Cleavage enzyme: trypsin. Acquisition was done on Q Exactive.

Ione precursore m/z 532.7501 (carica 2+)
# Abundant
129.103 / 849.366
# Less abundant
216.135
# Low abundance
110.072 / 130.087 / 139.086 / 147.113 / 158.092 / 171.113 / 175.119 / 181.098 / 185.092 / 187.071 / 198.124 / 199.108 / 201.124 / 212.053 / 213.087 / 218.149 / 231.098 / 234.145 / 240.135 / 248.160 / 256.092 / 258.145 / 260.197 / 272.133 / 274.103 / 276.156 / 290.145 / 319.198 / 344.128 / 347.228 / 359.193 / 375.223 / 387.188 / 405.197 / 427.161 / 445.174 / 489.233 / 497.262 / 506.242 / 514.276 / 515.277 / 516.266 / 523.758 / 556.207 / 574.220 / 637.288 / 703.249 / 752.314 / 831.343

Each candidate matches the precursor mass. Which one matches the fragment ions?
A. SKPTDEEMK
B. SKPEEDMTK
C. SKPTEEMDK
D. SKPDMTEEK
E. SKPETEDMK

D
Matched b and y ion counts: 5 for A, 6 for B, 5 for C, 9 for D and 5 for E.

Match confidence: 0.99
Assignments: {"y1-H2O": 129.103, "y1-NH3": 130.087, "y1": 147.113, "b2-H2O": 198.124, "b2-NH3": 199.108, "b2": 216.135, "y2-H2O": 258.145, "y2": 276.156, "int PDM": 344.128, "y3-H2O": 387.188, "y3": 405.197, "int PDMT": 445.174, "y8++": 489.233, "y4": 506.242, "int PDMTE": 574.220, "y5": 637.288, "y6": 752.314, "y7": 849.366}